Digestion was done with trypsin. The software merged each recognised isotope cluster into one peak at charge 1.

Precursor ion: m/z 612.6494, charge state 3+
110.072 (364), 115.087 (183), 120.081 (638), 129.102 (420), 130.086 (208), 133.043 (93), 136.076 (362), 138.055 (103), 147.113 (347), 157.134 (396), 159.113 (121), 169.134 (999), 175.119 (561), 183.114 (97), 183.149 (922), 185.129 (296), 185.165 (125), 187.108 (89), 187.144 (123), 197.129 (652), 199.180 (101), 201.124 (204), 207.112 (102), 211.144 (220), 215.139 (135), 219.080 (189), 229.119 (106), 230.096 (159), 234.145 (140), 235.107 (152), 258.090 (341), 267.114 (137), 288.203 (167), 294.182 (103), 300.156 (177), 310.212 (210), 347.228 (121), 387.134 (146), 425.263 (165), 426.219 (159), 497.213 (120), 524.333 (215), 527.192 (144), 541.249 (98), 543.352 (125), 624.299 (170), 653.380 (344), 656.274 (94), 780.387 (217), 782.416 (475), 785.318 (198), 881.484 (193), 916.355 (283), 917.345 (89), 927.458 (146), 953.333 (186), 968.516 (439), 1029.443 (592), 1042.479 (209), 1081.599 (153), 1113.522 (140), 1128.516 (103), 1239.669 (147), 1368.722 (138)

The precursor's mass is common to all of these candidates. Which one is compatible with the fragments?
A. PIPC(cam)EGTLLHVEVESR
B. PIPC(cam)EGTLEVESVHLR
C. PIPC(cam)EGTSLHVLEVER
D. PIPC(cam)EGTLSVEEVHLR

Select D (PIPC(cam)EGTLSVEEVHLR). The counts of b and y ions that match are 6 for A, 9 for B, 6 for C and 12 for D.

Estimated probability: 99%
Annotation:
| m/z | ion |
|---|---|
| 110.072 | imm(H) |
| 133.043 | imm(C(cam)) |
| 175.119 | y1 |
| 183.149 | a2 |
| 211.144 | b2 |
| 288.203 | y2 |
| 387.134 | internal-PC(cam)E |
| 425.263 | y3 |
| 524.333 | y4 |
| 653.380 | y5 |
| 782.416 | y6 |
| 881.484 | y7 |
| 968.516 | y8 |
| 1081.599 | y9 |
| 1239.669 | y11 |
| 1368.722 | y12 |